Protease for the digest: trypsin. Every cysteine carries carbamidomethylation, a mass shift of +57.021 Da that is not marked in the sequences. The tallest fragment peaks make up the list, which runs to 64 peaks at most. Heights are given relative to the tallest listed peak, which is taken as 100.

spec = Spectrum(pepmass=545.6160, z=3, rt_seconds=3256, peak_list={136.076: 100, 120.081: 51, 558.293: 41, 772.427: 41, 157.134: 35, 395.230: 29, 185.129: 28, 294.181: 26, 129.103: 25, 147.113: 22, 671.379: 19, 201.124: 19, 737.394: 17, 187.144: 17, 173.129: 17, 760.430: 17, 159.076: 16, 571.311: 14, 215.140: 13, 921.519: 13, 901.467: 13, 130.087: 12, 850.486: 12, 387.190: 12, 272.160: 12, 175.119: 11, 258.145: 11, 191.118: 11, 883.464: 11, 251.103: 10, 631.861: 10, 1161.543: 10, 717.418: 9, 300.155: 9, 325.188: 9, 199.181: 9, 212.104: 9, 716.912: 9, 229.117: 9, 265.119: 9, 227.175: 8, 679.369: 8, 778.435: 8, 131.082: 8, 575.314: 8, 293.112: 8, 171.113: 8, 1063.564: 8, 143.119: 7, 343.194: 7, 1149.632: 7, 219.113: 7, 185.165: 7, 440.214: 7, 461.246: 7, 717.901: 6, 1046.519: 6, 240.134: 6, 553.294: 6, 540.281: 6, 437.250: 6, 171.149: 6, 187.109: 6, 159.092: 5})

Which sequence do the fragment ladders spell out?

The precursor ion at m/z 545.6160 carries charge 3+, so its neutral mass is 1633.826 Da.

y ions in order from the C-terminus, measured from water plus a proton (19.018):
y1 147.113: +128.095 = K
y2 294.181: +147.068 = F
y3 395.230: +101.049 = T
y4 558.293: +163.063 = Y
y5 671.379: +113.086 = L/I
y6 772.427: +101.048 = T
y7 901.467: +129.040 = E
MH+ minus the last y ion: 733.37 = an unread stretch

With a proton (1.007) as the starting point, the b ladder from the N-terminus reads:
b2 185.129: +184.122 = tentatively A + L/I, order unknown
b3 272.160: +87.031 = S
b4 343.194: +71.034 = A
b6 571.311: +228.117 = tentatively D + L/I, or E + V, order unknown

Between the cleavages of b 571.311 and y 901.467, by the precursor mass: 163.06 = Y

Result: <184.122>SA<228.117>YETLYTFK, incomplete where a mass is shown. Any L could be I.

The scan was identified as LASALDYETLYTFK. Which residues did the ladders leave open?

LA accounts for the 184.122 gap (calc. 184.121).
LD accounts for the 228.117 gap (calc. 228.111).
Peptide mass: 1633.824 Da (calculated).

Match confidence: high
Peak assignments: Y immonium = 136.076; F immonium = 120.081; y4 = 558.293; y6 = 772.427; a2 = 157.134; y3 = 395.230; b2 = 185.129; y2 = 294.181; y1-H2O = 129.103; y1 = 147.113; y5 = 671.379; int. LD-CO = 201.124; int. TL-CO = 187.144; int. AS = 159.076; b6 = 571.311; int. TL = 215.140; y7 = 901.467; y1-NH3 = 130.087; int. SALD = 387.190; b3 = 272.160; y7-H2O = 883.464; y9-H2O = 1161.543; int. ALD = 300.155; b4-H2O = 325.188; int. LD = 229.117; int. YT = 265.119; int. AS-CO = 131.082; int. YE = 293.112; b4 = 343.194; y8-H2O = 1046.519; b6-H2O = 553.294; y4-H2O = 540.281